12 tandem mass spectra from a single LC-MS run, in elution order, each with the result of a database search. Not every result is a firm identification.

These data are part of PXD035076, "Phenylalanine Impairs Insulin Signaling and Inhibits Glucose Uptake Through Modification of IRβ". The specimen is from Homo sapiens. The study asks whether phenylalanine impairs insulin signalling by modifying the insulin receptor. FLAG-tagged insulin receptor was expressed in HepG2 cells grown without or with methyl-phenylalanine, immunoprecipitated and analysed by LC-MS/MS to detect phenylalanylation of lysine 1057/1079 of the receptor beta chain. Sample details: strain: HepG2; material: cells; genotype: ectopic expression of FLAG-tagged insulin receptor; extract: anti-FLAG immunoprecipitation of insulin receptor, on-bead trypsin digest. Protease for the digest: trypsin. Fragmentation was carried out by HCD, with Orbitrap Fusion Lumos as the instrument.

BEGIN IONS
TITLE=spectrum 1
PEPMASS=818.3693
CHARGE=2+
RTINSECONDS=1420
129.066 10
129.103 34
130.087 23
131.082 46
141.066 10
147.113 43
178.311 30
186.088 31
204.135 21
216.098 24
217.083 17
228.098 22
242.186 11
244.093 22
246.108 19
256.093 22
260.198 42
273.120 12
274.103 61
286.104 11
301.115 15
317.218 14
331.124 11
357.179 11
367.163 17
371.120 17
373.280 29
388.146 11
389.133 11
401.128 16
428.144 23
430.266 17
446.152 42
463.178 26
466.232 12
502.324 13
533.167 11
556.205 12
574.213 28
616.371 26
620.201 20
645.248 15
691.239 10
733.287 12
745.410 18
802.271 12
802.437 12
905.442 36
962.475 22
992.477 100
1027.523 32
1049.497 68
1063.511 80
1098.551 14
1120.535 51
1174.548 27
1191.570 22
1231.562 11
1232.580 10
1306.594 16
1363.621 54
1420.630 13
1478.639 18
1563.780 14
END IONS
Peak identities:
y1	147.11
y2	260.20
y3	373.28
y4	502.32
y5	616.37
y6	745.41
y7	905.44
y8	992.48
y9	1063.51
y10	1191.57
y11	1363.62
y12	1420.63
b2	216.10
b3	273.12
y1-H2O	129.10
y1-NH3	130.09
y2-H2O	242.19
y10-NH3	1174.55
b3-NH3	256.09
b4-NH3	428.14
b5-NH3	556.21
NEL internal	357.18
C[+57.0215]ENE internal	533.17
Ranking:
- TNGD[+57.0215]QASC[+57.0215]ENELLK: low
Precursor neutral mass: 1634.724 Da

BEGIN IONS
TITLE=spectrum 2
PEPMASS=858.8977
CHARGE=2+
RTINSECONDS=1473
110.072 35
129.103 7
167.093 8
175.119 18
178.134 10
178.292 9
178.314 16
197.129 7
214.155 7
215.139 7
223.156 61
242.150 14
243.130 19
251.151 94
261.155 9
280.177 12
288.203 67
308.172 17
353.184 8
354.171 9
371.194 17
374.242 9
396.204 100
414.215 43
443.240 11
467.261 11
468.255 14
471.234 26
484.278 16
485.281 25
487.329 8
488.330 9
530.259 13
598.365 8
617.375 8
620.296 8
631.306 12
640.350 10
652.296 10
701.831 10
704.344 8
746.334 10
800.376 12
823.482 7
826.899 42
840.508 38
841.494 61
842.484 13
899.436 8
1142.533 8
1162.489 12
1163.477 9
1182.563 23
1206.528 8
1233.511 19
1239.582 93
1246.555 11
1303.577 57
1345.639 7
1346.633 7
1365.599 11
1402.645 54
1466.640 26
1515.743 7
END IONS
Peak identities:
y1	175.12
y2	288.20
y6	704.34
y11	1246.56
b3	308.17
b4	471.23
y7-CH4SO	800.38
y8-CH4SO	899.44
y11-CH4SO	1182.56
a2	167.09
a3	280.18
a4	443.24
p-CH4SO++	826.90
imm. H	110.07
Ranking:
- GHLYPGEVC[+57.0215]PGM[+15.9949]DIR: very low
Precursor neutral mass: 1715.781 Da

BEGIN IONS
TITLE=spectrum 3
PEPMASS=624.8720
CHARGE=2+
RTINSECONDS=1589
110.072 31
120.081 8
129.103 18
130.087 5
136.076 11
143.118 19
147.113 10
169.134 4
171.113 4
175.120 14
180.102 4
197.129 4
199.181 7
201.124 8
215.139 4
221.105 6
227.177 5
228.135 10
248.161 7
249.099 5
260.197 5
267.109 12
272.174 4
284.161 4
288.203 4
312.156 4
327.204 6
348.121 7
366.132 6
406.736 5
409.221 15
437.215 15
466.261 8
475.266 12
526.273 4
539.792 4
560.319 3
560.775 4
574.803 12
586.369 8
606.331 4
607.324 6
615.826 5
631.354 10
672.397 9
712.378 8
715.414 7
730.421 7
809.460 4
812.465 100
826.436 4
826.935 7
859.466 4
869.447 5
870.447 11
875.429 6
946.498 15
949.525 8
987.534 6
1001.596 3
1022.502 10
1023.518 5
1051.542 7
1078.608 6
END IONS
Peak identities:
y1	147.11
y2	248.16
y6	672.40
y7	809.46
b1	171.11
b2	228.14
b3	327.20
y1-H2O	129.10
y1-NH3	130.09
a1	143.12
imm. H	110.07
Ranking:
- [+57.0215]-LGVLHPDVITK: medium
Precursor neutral mass: 1247.729 Da

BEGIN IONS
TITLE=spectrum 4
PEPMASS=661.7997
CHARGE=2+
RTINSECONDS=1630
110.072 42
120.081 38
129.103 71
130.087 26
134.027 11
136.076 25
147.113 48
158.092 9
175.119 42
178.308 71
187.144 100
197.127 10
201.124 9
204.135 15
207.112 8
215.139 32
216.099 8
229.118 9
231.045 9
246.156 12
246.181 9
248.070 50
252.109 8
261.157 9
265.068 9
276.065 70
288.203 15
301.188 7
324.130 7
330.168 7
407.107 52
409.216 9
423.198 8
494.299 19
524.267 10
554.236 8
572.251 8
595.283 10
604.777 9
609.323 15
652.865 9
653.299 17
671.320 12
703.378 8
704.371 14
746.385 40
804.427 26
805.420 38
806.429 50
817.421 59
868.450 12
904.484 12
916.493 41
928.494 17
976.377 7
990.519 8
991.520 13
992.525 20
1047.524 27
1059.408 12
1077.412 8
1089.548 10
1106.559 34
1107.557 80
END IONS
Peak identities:
y1	147.11
y2	246.18
y4	494.30
y5	609.32
y6	746.39
y7	817.42
y7++	409.22
y8	916.49
y9	1047.52
y9++	524.27
b2	276.07
b3	407.11
b8	976.38
b9	1077.41
y1-H2O	129.10
y1-NH3	130.09
y10-H2O++	595.28
b9-H2O	1059.41
a2	248.07
AHD internal	324.13
VAHD internal	423.20
imm. H	110.07
imm. F	120.08
Ranking:
- N[+0.9840]C[+57.0215]MVAHDFTVK: high
Error: +4.0 ppm
Matched intensity: 45%
Protein match: Insulin receptor (INSR, P06213)
Precursor neutral mass: 1321.585 Da
Stretches of unproven order: N1-C2

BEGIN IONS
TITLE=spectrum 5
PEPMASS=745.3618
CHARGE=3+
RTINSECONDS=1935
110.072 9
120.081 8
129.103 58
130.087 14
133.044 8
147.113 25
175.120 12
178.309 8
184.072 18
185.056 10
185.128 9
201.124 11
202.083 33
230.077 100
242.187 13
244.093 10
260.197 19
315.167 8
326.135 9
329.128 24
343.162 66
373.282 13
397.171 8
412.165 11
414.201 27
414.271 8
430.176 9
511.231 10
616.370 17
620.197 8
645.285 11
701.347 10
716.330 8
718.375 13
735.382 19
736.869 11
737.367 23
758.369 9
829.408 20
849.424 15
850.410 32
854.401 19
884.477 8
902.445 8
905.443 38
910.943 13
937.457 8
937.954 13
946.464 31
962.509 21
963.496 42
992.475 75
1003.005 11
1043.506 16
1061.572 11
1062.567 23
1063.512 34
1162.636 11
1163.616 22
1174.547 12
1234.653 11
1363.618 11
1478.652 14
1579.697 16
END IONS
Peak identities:
y1	147.11
y2	260.20
y3	373.28
y5	616.37
y7	905.44
y8	992.48
y9	1063.51
y12	1363.62
y13	1478.65
y14	1579.70
y15++	854.40
y16++	910.94
y17++	946.46
y18++	1003.01
b2	230.08
b3	343.16
b4	414.20
b10	1043.51
y1-H2O	129.10
y1-NH3	130.09
y2-H2O	242.19
y10-NH3	1174.55
y11-NH3++	645.29
y17-H2O++	937.46
y17-NH3++	937.95
b3-NH3	326.14
b4-NH3	397.17
a2	202.08
a3	315.17
IA internal	185.13
DQ internal	244.09
ALKT internal	414.27
imm. C(cam)	133.04
Ranking:
- NDIALKTN[+0.9840]GDQASC[+57.0215]ENELLK: high
Error: +4.6 ppm
Matched intensity: 63%
Protein match: Insulin receptor (INSR, P06213)
Precursor neutral mass: 2233.064 Da
Stretches of unproven order: N1-D2, G9-D10, C14-E15, N16-E17

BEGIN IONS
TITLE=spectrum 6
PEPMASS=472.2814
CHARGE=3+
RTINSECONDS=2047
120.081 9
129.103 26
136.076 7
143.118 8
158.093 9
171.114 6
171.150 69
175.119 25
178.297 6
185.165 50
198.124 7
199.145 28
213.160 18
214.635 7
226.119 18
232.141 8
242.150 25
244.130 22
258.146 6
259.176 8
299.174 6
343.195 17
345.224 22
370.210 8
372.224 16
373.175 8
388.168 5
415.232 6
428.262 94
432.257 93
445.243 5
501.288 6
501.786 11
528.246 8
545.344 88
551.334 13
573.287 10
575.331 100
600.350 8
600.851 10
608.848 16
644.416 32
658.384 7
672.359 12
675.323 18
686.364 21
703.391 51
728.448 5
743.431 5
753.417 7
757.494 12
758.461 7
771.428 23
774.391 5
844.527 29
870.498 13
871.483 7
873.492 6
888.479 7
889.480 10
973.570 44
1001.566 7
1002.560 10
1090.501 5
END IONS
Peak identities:
y1	175.12
y3	345.22
y4	432.26
y5	545.34
y6	644.42
y7	757.49
y8	844.53
y9	973.57
y10++	551.33
y11++	608.85
y12++	658.38
b2	199.15
b7	771.43
b8	870.50
y1-NH3	158.09
y4-NH3	415.23
b7-H2O	753.42
a2	171.15
a7	743.43
GL-CO internal	143.12
GL internal	171.11
LV-CO internal	185.17
LV internal	213.16
N[+0.9840]K internal	244.13
KE internal	258.15
N[+0.9840]KE internal	373.18
Ranking:
- VVN[+0.9840]KESLVISGLR: high
Error: +2.3 ppm
Matched intensity: 52%
Protein match: Insulin receptor (INSR, P06213)
Precursor neutral mass: 1413.822 Da
Stretches of unproven order: G11-L12

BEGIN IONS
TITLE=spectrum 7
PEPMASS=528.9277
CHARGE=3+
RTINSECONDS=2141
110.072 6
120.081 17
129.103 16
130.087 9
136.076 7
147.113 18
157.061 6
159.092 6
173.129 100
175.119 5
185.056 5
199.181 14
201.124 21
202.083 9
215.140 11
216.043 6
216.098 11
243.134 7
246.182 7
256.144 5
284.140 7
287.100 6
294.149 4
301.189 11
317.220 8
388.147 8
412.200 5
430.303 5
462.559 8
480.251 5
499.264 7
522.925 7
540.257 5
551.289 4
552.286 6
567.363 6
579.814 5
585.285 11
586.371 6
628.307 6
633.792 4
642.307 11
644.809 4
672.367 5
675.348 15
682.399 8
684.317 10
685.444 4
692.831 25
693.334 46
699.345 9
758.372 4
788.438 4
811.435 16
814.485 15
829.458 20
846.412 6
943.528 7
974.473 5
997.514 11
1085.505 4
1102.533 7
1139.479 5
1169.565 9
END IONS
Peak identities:
y1	147.11
y2	246.18
y3	317.22
y4	430.30
y5	567.36
y7	811.44
y8	997.51
y8++	499.26
y9	1169.57
y9++	585.29
y10++	642.31
y11++	692.83
b2	201.12
y1-H2O	129.10
y1-NH3	130.09
y10-NH3++	633.79
y11-NH3++	684.32
a2	173.13
p-H2O+++	522.93
LT internal	215.14
TN internal	216.10
ND[+57.0215] internal	287.10
TND[+57.0215] internal	388.15
imm. H	110.07
imm. W	159.09
Ranking:
- SLTND[+57.0215]WEDHLAVK: fairly high
Error: +2.1 ppm
Matched intensity: 52%
Precursor neutral mass: 1583.761 Da
Stretches of unproven order: S1-L2, E7-D8

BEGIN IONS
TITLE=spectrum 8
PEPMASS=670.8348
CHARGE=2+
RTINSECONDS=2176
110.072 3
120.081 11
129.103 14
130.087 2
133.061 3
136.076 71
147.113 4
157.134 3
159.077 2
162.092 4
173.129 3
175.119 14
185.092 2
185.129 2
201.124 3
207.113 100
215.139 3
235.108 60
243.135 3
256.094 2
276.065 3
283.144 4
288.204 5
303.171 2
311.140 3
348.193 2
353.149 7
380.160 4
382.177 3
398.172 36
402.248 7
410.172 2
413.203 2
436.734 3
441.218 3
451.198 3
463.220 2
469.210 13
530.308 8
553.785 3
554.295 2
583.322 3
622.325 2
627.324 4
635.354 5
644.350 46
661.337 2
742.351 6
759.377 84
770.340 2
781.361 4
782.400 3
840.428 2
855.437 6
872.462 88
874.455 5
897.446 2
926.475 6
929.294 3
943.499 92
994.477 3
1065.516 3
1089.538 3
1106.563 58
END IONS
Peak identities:
y1	175.12
y2	288.20
y3	402.25
y4	530.31
y5	644.35
y6	759.38
y7	872.46
y7++	436.73
y8	943.50
y9	1106.56
y9++	553.79
y10++	627.32
b2	235.11
b3	398.17
b4	469.21
y6-NH3	742.35
y7-NH3	855.44
y8-NH3	926.48
y9-NH3	1089.54
b3-H2O	380.16
b4-H2O	451.20
a2	207.11
a4	441.22
AL-CO internal	157.13
AL internal	185.13
FY-CO internal	283.14
FY internal	311.14
YAL internal	348.19
FYA internal	382.18
YALD internal	463.22
imm. F	120.08
imm. Y	136.08
Ranking:
- SFYALDNQNLR: high
Error: +2.2 ppm
Matched intensity: 88%
Protein match: Insulin receptor (INSR, P06213)
Precursor neutral mass: 1339.655 Da
Stretches of unproven order: none

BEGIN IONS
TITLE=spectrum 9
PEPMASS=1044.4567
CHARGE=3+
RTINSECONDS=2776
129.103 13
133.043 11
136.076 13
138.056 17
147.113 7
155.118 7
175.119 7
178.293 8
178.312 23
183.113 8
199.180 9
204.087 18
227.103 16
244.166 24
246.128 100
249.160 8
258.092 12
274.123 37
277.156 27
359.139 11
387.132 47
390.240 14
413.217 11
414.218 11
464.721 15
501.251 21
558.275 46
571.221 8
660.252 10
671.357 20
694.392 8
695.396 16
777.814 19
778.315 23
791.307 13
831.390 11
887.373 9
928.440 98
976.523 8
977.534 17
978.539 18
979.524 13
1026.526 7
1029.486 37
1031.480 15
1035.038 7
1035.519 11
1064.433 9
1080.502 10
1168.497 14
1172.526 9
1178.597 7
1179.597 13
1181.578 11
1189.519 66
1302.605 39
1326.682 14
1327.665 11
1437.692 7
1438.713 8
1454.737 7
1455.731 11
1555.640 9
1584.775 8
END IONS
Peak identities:
y1	147.11
y2	244.17
y4	501.25
y5	558.28
y6	671.36
y7	831.39
y8	928.44
y8++	464.72
y9	1029.49
y10	1189.52
y11	1302.61
b2	274.12
b5	660.25
b9	1064.43
y1-H2O	129.10
a1	133.04
a2	246.13
PE internal	227.10
C[+57.0215]P internal	258.09
C[+57.0215]TP internal	359.14
PEC[+57.0215] internal	387.13
PEC[+57.0215]PS internal	571.22
imm. Y	136.08
Ranking:
- C[+57.0215]IPEC[+57.0215]PSGYTM[+15.9949]NSSNLLC[+57.0215]TPC[+57.0215]LGPC[+57.0215]PK picked at isotope +2: fairly high
Matched intensity: 58%
Protein match: Insulin receptor (INSR, P06213)
Precursor neutral mass: 3130.348 Da (M+2 peak)
Stretches of unproven order: C1-I2, P3-C5, P6-Y9, T10-L16, P24-C25

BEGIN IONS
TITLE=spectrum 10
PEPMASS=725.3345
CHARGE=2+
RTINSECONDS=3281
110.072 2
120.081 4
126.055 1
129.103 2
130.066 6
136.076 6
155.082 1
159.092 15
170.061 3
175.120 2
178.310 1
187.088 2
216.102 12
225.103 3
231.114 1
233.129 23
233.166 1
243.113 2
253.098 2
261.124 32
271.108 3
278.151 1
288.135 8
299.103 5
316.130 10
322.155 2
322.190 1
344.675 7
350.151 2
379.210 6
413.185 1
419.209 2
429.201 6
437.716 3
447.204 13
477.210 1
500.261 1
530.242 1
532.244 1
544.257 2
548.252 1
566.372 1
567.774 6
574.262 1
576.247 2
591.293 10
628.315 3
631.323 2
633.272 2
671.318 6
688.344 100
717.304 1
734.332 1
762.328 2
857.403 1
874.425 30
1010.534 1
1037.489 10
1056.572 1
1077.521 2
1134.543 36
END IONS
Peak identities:
y1	175.12
y2	322.19
y4	591.29
y5	688.34
y5++	344.68
y6	874.43
y6++	437.72
y7	1037.49
y8	1134.54
y8++	567.77
b2	316.13
b3	413.19
b4	576.25
b5	762.33
y3-NH3	477.21
y4-NH3	574.26
y5-NH3	671.32
y6-NH3	857.40
y6-NH3++	429.20
a2	288.14
a4	548.25
a5	734.33
PY-CO internal	233.13
PY internal	261.12
YW-CO internal	322.16
YW internal	350.15
PYW internal	447.20
PYWP internal	544.26
imm. F	120.08
imm. Y	136.08
imm. W	159.09
Ranking:
- WEPYWPPD[+57.0215]FR: medium
Precursor neutral mass: 1448.654 Da

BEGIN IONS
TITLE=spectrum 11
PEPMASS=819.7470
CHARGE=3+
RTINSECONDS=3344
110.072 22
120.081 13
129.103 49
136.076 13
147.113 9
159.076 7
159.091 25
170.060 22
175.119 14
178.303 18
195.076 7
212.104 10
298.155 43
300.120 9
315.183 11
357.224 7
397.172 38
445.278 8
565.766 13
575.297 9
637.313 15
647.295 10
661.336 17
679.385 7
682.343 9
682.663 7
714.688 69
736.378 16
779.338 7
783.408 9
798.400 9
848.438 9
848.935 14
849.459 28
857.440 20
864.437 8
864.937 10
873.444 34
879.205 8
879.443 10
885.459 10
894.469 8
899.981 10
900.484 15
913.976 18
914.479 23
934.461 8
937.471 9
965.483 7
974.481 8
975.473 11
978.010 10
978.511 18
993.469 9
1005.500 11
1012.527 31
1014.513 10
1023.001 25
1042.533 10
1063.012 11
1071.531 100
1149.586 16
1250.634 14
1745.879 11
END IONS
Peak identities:
y1	175.12
y4	637.31
y5	736.38
y6	849.46
y7	1012.53
y8	1149.59
y8++	575.30
y9	1250.63
y14	1745.88
y14++	873.44
y16++	974.48
y17++	1023.00
y18++	1071.53
y18+++	714.69
b2	315.18
y14-H2O++	864.44
y14-NH3++	864.94
y18-NH3++	1063.01
b2-NH3	298.16
PN internal	212.10
PSD internal	300.12
PPSD internal	397.17
imm. H	110.07
imm. F	120.08
imm. Y	136.08
imm. W	159.09
Ranking:
- WKPPSDPNGNITHYLVFWER picked at isotope +1: high
Matched intensity: 57%
Protein match: Insulin receptor (INSR, P06213)
Precursor neutral mass: 2456.219 Da (M+1 peak)
Stretches of unproven order: W1-K2, S5-D6, P7-I11, F17-E19

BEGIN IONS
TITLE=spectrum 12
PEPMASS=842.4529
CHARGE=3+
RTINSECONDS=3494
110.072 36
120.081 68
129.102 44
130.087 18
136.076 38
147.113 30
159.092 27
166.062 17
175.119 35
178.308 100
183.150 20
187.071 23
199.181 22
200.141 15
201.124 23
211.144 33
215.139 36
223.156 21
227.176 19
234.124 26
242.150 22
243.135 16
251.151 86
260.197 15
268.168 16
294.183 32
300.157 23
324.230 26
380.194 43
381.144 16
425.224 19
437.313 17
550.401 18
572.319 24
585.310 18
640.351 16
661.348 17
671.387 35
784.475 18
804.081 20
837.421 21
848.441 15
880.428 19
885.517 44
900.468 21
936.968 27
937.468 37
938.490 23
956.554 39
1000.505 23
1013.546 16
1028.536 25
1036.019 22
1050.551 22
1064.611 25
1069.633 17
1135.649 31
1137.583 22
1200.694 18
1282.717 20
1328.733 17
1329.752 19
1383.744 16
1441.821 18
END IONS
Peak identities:
y1	147.11
y2	294.18
y3	425.22
y11	1328.73
y12	1441.82
y20+++	804.08
b2	251.15
b3	380.19
b15++	880.43
b16++	936.97
y1-H2O	129.10
y1-NH3	130.09
a2	223.16
IEG internal	300.16
imm. H	110.07
imm. F	120.08
b16++ isotope	937.47
Ranking:
- LHELENC[+57.0215]SVIEGHLQILLMFK picked at isotope +2: fairly high
Matched intensity: 33%
Protein match: Insulin receptor (INSR, P06213)
Precursor neutral mass: 2524.337 Da (M+2 peak)
Stretches of unproven order: L4-V9, E11-Q15